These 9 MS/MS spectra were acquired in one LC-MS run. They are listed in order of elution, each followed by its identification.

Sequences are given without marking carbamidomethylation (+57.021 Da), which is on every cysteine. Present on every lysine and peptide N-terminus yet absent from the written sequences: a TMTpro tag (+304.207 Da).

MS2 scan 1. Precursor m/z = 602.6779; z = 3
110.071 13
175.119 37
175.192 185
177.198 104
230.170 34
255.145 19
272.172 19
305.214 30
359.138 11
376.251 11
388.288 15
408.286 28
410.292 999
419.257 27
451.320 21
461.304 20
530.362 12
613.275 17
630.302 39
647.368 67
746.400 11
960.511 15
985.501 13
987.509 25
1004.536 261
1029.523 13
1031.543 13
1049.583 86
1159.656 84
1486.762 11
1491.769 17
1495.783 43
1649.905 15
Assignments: 175.12 (y1), 255.15 (y2-NH3), 272.17 (y2), 305.21 (tag ion), 419.26 (b1), 613.28 (y5-NH3), 630.30 (y5), 647.37 (b3), 1159.66 (y7)
Rank 1: NIDPKPCTPR - 90%
Calculated mass: 1805.0115 Da | Intensity explained: 15% | Bonds covered: 5 of 9 | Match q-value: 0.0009

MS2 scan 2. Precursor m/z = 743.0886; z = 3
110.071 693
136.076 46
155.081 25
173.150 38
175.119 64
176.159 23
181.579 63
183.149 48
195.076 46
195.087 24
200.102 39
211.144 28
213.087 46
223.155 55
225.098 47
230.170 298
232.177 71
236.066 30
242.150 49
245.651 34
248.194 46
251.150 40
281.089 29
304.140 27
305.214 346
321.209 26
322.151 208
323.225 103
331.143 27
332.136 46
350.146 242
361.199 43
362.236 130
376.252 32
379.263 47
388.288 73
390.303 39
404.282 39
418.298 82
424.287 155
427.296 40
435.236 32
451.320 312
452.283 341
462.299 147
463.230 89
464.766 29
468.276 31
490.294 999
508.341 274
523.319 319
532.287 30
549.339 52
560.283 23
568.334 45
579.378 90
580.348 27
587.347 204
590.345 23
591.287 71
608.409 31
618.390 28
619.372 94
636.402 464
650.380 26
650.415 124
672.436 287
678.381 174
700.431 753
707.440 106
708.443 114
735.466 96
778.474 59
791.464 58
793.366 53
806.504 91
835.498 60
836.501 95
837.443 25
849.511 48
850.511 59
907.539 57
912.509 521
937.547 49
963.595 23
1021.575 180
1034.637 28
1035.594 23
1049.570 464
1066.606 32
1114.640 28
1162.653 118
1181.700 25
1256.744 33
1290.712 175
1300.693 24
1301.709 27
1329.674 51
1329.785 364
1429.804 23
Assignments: 110.07 (Imm-H), 183.15 (int(PL-CO)), 211.14 (int(PL)), 213.09 (int(PD)), 223.16 (int(HL-CO)), 242.15 (int(LQ)), 251.15 (int(HL)), 305.21 (tag ion), 331.14 (int(QMA)), 350.15 (int(PDH)), 362.24 (b1), 451.32 (y1), 462.30 (a2), 463.23 (int(LPDH)), 490.29 (b2), 508.34 (y2), 560.28 (int(PLPDH)), 587.35 (b3), 591.29 (int(PDHLQ)), 618.39 (y3-H2O), 619.37 (y3-NH3), 636.40 (y3), 672.44 (a4), 700.43 (b4), 735.47 (y4), 806.50 (y5), 912.51 (b6), 937.55 (y6), 1021.58 (a7), 1049.57 (b7), 1162.65 (b8), 1290.71 (b9)
Rank 1: GQPLPDHLQMAVQGK - 99%
Calculated mass: 2226.2440 Da | Intensity explained: 60% | Bonds covered: 13 of 14 | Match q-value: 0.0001

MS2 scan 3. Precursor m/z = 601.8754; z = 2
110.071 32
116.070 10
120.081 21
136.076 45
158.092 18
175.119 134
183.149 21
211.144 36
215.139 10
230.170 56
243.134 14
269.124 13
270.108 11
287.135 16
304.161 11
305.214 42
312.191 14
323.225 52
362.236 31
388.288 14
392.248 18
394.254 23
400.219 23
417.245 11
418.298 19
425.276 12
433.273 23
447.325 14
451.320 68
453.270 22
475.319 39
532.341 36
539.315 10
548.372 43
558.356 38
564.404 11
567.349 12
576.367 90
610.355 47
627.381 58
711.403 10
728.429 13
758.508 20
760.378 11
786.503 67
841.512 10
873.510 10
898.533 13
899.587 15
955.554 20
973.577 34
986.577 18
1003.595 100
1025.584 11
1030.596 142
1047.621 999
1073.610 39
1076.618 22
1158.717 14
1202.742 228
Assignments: 158.09 (y1-NH3), 175.12 (y1), 287.14 (y2-NH3), 304.16 (y2), 305.21 (tag ion), 312.19 (int(ITP)), 362.24 (b1), 400.22 (y3-NH3), 417.25 (y3), 425.28 (int(ITPL)), 447.33 (a2), 453.27 (int(PLLE)), 475.32 (b2), 548.37 (a3), 558.36 (b3-H2O), 576.37 (b3), 610.36 (y5-NH3), 627.38 (y5), 711.40 (y6-NH3), 728.43 (y6), 758.51 (a5), 786.50 (b5), 841.51 (y7), 899.59 (b6), 1202.74 (parent)
Rank 1: GITPLLER - 99%
Calculated mass: 1201.7355 Da | Intensity explained: 34% | Bonds covered: 6 of 7 | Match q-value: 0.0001

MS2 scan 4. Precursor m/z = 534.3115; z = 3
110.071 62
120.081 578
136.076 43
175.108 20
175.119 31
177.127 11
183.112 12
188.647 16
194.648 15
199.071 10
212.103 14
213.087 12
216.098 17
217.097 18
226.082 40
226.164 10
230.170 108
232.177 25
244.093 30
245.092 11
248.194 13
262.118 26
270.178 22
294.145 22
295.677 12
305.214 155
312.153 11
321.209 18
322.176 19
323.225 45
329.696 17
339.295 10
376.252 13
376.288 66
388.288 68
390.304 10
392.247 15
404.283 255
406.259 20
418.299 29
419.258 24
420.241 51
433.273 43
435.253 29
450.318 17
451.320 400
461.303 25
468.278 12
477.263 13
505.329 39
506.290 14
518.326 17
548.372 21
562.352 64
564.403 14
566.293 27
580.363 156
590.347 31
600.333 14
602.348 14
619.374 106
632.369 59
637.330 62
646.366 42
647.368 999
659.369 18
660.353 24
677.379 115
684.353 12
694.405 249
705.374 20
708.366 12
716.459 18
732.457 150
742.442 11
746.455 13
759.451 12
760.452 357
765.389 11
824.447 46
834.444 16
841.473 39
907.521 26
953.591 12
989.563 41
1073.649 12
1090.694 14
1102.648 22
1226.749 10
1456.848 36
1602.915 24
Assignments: 120.08 (Imm-F), 216.10 (int(EN-CO)), 226.08 (int(EN-H2O)), 226.16 (y1++), 244.09 (int(EN)), 262.12 (int(FN)), 305.21 (tag ion), 376.29 (a1), 404.28 (b1), 451.32 (y1), 505.33 (a2), 562.35 (y2-H2O), 580.36 (y2), 619.37 (a3), 647.37 (b3), 677.38 (y3-NH3), 694.41 (y3), 732.46 (a4), 742.44 (b4-H2O), 760.45 (b4), 824.45 (y4-NH3), 841.47 (y4), 907.52 (b5)
Rank 1: VENLFNEK - 98%
Calculated mass: 1599.9118 Da | Intensity explained: 71% | Bonds covered: 6 of 7 | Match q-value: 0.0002

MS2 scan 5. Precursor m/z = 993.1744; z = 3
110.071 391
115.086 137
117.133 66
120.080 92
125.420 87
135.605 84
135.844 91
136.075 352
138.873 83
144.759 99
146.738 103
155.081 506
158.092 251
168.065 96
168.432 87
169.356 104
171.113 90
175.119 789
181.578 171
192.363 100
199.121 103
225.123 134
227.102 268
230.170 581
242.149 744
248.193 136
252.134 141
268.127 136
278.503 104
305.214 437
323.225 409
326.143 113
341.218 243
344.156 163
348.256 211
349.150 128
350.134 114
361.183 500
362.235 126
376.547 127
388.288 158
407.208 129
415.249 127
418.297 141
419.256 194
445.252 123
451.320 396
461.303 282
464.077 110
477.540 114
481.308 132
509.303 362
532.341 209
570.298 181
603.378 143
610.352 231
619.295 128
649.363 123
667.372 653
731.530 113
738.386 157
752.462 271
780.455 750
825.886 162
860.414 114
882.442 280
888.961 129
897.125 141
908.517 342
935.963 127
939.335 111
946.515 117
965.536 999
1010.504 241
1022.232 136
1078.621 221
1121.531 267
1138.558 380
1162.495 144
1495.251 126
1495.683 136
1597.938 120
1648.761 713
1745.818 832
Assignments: 120.08 (Imm-F), 155.08 (int(PG)), 158.09 (y1-NH3), 171.11 (int(GL)), 175.12 (y1), 242.15 (int(LQ)), 252.13 (int(PGP)), 305.21 (tag ion), 344.16 (int(QGAS)), 361.18 (y8-NH3++), 362.24 (b1), 481.31 (a2), 509.30 (b2), 570.30 (y6), 610.35 (b3), 649.36 (b4-H2O), 667.37 (b4), 738.39 (y8), 752.46 (a5), 780.46 (b5), 882.44 (y10), 908.52 (b6), 965.54 (b7), 1010.50 (y12), 1078.62 (b8), 1121.53 (y13-NH3), 1138.56 (y13), 1648.76 (y19), 1745.82 (y20)
Rank 1: GFTGLQGLPGPPGPSGDQGASGPAGPSGPR - 99%
Calculated mass: 2976.5014 Da | Intensity explained: 56% | Bonds covered: 16 of 29 | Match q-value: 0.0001

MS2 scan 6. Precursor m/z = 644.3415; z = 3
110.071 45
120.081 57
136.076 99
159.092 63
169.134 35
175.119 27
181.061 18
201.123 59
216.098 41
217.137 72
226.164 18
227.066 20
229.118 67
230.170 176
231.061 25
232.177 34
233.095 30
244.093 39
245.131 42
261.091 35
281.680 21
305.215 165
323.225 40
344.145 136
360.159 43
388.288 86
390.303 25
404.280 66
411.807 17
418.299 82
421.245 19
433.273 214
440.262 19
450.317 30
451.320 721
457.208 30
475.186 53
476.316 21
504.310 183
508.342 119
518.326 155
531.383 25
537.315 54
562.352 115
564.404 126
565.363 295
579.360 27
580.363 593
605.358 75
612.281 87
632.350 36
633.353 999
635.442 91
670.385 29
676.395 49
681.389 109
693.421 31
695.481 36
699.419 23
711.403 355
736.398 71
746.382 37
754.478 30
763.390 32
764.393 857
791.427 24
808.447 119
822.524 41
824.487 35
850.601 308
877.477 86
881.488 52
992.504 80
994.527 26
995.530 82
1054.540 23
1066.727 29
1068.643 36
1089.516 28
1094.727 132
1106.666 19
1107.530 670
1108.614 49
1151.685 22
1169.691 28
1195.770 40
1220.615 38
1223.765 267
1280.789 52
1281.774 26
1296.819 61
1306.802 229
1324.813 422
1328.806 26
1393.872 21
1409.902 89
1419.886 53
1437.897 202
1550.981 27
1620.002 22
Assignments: 201.12 (int(LD-CO)), 217.14 (int(ML-CO)), 226.16 (y1++), 229.12 (int(LD)), 231.06 (int(DD)), 233.10 (int(EM-CO)), 245.13 (int(ML)), 261.09 (int(EM)), 281.68 (y2-H2O++), 305.22 (tag ion), 344.15 (int(LDD)), 360.16 (int(MLD)), 433.27 (b1), 451.32 (y1), 475.19 (int(MLDD)), 476.32 (a2), 504.31 (b2), 562.35 (y2-H2O), 580.36 (y2), 605.36 (a3), 633.35 (b3), 711.40 (y3), 736.40 (a4), 746.38 (b4-H2O), 764.39 (b4), 824.49 (y4), 877.48 (b5), 992.50 (b6), 1054.54 (y6), 1089.52 (b7-H2O), 1107.53 (b7), 1220.62 (b8)
Rank 1: QAEMLDDLMEK - 99%
Calculated mass: 1930.0037 Da | Intensity explained: 55% | Bonds covered: 10 of 10 | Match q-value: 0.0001

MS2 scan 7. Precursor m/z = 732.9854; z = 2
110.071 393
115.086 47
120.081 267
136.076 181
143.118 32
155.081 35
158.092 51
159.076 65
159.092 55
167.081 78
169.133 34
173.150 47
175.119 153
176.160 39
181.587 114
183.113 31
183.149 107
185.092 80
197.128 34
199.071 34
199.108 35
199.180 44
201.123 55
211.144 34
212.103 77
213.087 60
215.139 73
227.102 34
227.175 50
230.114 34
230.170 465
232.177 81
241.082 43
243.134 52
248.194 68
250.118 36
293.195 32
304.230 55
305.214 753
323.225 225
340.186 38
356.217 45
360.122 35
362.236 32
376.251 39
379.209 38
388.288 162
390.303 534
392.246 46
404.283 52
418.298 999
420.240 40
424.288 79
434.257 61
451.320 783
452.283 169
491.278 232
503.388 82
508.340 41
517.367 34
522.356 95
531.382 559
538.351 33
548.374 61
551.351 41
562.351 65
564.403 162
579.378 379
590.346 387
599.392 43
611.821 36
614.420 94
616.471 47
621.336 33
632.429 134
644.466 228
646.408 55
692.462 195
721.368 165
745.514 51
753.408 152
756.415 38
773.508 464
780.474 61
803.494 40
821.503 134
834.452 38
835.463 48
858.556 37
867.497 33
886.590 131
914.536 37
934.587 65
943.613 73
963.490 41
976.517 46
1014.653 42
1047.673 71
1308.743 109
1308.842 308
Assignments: 305.21 (tag ion), 356.22 (int(LLE)), 390.30 (a1), 418.30 (b1), 451.32 (y1), 503.39 (a2), 522.36 (y2), 531.38 (b2), 562.35 (y3-NH3), 579.38 (y3), 616.47 (a3), 644.47 (b3), 692.46 (y4), 745.51 (a4), 773.51 (b4), 803.49 (y5-H2O), 821.50 (y5), 886.59 (b5), 934.59 (y6), 943.61 (b6), 1014.65 (b7), 1047.67 (y7)
Rank 1: ILLEIGAK - 99%
Calculated mass: 1463.9572 Da | Intensity explained: 46% | Bonds covered: 7 of 7 | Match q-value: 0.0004

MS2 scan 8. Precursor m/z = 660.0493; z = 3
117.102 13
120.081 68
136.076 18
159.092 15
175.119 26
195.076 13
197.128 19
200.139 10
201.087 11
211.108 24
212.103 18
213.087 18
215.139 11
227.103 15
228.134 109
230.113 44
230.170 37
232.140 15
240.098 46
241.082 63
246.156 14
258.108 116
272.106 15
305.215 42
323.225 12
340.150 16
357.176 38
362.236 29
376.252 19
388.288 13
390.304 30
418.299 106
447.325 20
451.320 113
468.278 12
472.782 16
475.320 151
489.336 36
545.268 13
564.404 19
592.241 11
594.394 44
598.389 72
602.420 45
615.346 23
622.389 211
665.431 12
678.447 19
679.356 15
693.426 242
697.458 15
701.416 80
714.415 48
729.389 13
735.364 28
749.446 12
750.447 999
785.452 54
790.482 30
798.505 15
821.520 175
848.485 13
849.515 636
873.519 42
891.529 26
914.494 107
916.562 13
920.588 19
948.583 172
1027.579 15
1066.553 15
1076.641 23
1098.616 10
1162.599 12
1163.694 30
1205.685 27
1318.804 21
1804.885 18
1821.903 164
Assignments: 120.08 (Imm-F), 136.08 (Imm-Y), 305.22 (tag ion), 451.32 (y1), 468.28 (b1), 564.40 (y2), 615.35 (b2), 678.45 (y3), 714.42 (b3), 785.45 (b4), 914.49 (b5), 1027.58 (b6), 1098.62 (b7)
Rank 1: YFVAELAAMNIK - 90%
Calculated mass: 1977.1255 Da | Intensity explained: 11% | Bonds covered: 10 of 11 | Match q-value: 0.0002

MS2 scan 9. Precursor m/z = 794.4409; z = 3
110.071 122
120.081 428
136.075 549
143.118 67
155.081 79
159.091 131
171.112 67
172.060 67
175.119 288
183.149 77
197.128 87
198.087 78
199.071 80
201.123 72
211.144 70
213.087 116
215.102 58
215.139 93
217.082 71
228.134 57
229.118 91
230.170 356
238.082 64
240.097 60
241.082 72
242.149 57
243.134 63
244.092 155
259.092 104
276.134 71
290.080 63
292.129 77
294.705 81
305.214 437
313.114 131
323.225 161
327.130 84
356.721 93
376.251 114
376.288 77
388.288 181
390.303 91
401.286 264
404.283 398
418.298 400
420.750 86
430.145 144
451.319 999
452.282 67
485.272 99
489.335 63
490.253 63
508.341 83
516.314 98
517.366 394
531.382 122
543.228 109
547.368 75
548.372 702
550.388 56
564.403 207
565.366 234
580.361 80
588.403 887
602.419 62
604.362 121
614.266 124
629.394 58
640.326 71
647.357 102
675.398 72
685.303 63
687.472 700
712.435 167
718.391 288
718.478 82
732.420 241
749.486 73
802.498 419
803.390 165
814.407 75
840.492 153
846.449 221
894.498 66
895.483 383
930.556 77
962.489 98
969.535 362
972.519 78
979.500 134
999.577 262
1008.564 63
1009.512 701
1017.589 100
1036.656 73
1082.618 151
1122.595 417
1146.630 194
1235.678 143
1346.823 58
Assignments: 136.08 (Imm-Y), 175.12 (y1), 305.21 (tag ion), 376.29 (a1), 401.29 (y3), 404.28 (b1), 516.31 (y4), 517.37 (b2), 588.40 (b3), 647.36 (y5), 687.47 (b4), 718.39 (y6), 802.50 (b5), 846.45 (y7), 930.56 (b6), 999.58 (b7-H2O), 1009.51 (y8), 1017.59 (b7), 1122.60 (y9), 1146.63 (b8), 1235.68 (y10)
Rank 1: VIAVDQSEILYQAMDIIR - 99%
Calculated mass: 2380.2997 Da | Intensity explained: 40% | Bonds covered: 16 of 17 | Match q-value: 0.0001
Probable co-eluting peptide: IFFQELCEYMGLPK, 3+, precursor 795.09. Ions: 451.32 (y1), 548.37 (y2), 565.37 (b2), 712.44 (b3), 718.48 (y4), 840.49 (b4), 969.54 (b5), 1082.62 (b6)

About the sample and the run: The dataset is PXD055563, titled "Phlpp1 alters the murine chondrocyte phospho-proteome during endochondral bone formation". In terms of species, the sample is from Mus musculus. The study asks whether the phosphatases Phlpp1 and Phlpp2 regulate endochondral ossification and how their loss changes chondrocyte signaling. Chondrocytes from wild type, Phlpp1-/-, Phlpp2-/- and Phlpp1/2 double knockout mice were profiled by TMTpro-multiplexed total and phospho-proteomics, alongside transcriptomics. Sample details: material: chondrocytes; extract: total protein (unenriched); fraction: 08. Proteolysis: trypsin. Instrument used: Orbitrap Fusion Lumos.